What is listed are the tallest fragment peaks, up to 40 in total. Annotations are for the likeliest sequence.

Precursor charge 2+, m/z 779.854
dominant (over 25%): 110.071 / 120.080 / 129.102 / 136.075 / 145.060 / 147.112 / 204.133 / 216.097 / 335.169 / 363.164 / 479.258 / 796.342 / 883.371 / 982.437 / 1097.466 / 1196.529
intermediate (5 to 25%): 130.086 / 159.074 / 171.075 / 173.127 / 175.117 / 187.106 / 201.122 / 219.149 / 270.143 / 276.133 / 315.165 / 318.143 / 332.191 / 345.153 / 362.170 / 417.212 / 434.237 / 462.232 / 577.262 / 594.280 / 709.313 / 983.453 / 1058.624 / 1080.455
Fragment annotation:
  147.112 y1
  204.133 y2
  332.191 y3
  479.258 y4
  594.280 y5
  709.313 y6
  796.342 y7
  883.371 y8
  982.437 y9
  1097.466 y10
  1196.529 y11
  145.060 b2
  216.097 b3
  363.164 b4
  462.232 b5
  577.262 b6
  129.102 y1-H2O
  130.086 y1-NH3
  187.106 y2-NH3
  315.165 y3-NH3
  345.153 b4-H2O
  335.169 a4
  434.237 a5
  276.133 internal FQ
  362.170 internal FVD
  120.080 imm(F)
Rank 1: SGAFVDVSSDDFQGK
Assignment confidence: 0.99
Modifications: none
Share of listed intensity explained: 79%
Order taken from the database: S1-G2

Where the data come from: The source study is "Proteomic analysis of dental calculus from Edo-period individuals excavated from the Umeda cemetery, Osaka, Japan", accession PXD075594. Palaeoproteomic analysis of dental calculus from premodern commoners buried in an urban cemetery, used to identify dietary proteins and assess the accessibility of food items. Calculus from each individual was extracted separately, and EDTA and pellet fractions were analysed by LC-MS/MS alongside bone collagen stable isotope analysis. Calculus (<10 mg) decalcified with EDTA (Tryps-IN protocol); EDTA supernatant and washed pellet fractions digested with trypsin and Lys-C, C18 StageTip cleanup; LC-MS/MS on Orbitrap Q Exactive Plus. The sample: organism: Homo sapiens; material: dental calculus (archaeological). Digested with trypsin. Which instrument and fragmentation? Q Exactive Plus and HCD.